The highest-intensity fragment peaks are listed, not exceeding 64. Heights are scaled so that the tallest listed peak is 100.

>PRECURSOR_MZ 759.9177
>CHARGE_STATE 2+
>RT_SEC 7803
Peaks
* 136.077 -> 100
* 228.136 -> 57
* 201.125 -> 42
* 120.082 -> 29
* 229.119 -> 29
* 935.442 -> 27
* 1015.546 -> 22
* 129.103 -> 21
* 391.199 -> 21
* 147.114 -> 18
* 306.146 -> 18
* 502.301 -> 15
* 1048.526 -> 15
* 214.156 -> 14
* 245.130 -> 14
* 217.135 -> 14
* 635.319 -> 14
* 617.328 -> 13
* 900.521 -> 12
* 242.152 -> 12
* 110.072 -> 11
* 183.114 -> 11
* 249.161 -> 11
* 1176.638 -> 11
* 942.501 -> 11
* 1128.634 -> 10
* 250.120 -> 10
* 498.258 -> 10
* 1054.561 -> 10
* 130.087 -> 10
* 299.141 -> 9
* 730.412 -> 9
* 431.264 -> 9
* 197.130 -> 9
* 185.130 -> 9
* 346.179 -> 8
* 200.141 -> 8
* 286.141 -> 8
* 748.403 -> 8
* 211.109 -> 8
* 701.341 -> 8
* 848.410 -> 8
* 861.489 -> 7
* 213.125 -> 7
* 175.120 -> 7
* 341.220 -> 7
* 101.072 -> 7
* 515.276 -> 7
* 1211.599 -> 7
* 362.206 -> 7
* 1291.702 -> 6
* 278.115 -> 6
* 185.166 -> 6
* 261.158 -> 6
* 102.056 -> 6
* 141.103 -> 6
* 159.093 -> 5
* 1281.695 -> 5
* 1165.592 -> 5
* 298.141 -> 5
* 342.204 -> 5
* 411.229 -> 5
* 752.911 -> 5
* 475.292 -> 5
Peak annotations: y1-H2O at 129.103, y1-NH3 at 130.087, Y immonium at 136.077, y1 at 147.114, a2 at 200.141, b2-NH3 at 211.109, b2 at 228.136, LDG internal at 286.141, LID internal at 342.204, b3 at 391.199, y4 at 431.264, y5 at 502.301, y6 at 617.328, y7 at 730.412, y9 at 900.521, y10 at 1015.546, y11 at 1128.634, y12 at 1291.702
Candidates, best first:
#1 INYLDGLIDAGNLK [99%]
Matched intensity: 42%
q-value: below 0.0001
Organism: Candida albicans
Stretches of unproven order: I1-N2, G6-L7, G11-L13
Probable second peptide in the scan: AAYYISFGEWGPR, 2+, precursor 758.87. Ions: y1 at 175.120, b3 at 306.146, y4 at 515.276, y6 at 701.341, y7 at 848.410, y8 at 935.442, y9 at 1048.526, y10 at 1211.599

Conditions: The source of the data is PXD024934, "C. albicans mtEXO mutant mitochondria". The sample material stems from Candida albicans. Experimental condition: material: isolated mitochondria; extract: FASP trypsin digest. Proteins were digested with trypsin. Spectra were recorded on LTQ Orbitrap Elite using HCD fragmentation.